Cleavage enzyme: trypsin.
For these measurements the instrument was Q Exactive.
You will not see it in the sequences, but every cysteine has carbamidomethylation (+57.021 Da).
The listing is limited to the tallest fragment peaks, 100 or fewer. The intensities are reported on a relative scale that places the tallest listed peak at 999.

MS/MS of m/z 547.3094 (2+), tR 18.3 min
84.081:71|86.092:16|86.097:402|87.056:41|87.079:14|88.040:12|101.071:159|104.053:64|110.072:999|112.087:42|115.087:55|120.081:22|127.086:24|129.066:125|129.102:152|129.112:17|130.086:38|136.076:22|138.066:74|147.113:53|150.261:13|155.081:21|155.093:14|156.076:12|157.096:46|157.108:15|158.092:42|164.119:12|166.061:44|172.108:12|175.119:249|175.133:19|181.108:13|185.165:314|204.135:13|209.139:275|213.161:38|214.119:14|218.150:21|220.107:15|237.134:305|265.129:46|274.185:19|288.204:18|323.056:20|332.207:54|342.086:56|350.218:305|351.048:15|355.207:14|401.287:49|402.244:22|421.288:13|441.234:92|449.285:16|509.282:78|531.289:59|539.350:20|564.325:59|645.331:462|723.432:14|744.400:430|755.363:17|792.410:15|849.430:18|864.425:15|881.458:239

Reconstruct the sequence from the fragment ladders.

Taking the precursor at m/z 547.3094 with its charge of 2+, we get a neutral mass of 1092.604 Da.

Beginning at water plus a proton (19.018), read the y ions from the C-terminus:
y1 175.119: +156.101 = R
y2 274.185: +99.066 = V
y3 402.244: +128.059 = Q
y4 531.289: +129.045 = E
y5 645.331: +114.042 = N
y6 744.400: +99.069 = V
y7 881.458: +137.058 = H
The gap from the last y ion to the whole peptide (MH+) is 212.15, which corresponds to tentatively L/I + V, order unknown

b ions in order from the N-terminus, measured from a proton (1.007):
b2 213.161: +212.154 = tentatively L/I + V, order unknown
b3 350.218: +137.057 = H
b4 449.285: +99.067 = V

What the steps support is (212.154 Da)HVNEQVR; they leave the rest open.

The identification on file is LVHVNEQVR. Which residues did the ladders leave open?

LV accounts for the 212.154 gap (calc. 212.152).
Peptide mass: 1092.604 Da (calculated).

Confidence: almost certain, 99%
Ion assignments: 86.10 [L/I immonium]; 87.06 [N immonium]; 101.07 [Q immonium]; 110.07 [H immonium]; 112.09 [R-NH3 immonium]; 129.11 [R immonium]; 157.11 [y1-H2O]; 158.09 [y1-NH3]; 175.12 [y1]; 185.17 [a2]; 209.14 [int VH-CO]; 213.16 [b2]; 214.12 [int VN]; 237.13 [int VH]; 274.19 [y2]; 332.21 [b3-H2O]; 350.22 [b3]; 402.24 [y3]; 421.29 [a4]; 441.23 [y7++]; 449.29 [b4]; 531.29 [y4]; 645.33 [y5]; 744.40 [y6]; 864.43 [y7-NH3]; 881.46 [y7]